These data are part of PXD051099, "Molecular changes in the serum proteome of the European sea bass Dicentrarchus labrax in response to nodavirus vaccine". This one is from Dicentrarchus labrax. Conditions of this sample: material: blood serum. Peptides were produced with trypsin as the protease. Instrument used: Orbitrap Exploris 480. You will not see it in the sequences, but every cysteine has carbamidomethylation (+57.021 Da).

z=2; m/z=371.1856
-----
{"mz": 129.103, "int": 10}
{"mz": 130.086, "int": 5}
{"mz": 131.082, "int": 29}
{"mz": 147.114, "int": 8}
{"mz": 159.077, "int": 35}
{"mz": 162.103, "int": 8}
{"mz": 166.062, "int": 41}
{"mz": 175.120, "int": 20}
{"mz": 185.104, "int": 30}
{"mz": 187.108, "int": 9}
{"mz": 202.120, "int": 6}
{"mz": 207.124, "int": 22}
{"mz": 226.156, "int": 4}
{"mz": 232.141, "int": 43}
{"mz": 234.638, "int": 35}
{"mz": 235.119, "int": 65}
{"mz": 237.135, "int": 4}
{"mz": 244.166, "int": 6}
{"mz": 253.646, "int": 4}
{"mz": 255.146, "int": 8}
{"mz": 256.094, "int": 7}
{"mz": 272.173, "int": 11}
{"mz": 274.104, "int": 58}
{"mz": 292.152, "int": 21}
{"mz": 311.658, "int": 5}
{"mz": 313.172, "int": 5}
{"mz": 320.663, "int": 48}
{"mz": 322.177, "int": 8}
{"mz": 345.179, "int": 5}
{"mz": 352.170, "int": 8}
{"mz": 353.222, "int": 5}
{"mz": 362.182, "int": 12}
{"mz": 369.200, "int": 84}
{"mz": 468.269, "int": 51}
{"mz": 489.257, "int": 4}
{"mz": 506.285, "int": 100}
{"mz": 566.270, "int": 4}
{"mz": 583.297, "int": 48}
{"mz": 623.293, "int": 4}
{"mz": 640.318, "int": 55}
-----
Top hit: TGDVHGR
ID confidence: confident, 99%
Mods: none
Error: +0.1 ppm
Matched intensity: 61%
Measured neutral mass: 740.357 Da
Order not fixed by the main ion series: none
Fragment annotation: a_2 at 131.08; b_2 at 159.08; y_1 at 175.12; y_2 at 232.14; y_4^2 at 234.64; int(VH) at 237.14; b_3-H2O at 256.09; b_3 at 274.10; y_5^2 at 292.15; y_6-H2O^2 at 311.66; y_6^2 at 320.66; y_3-NH3 at 352.17; precursor-H2O^2 at 362.18; y_3 at 369.20; y_4 at 468.27; y_5-NH3 at 566.27; y_5 at 583.30; y_6-NH3 at 623.29; y_6 at 640.32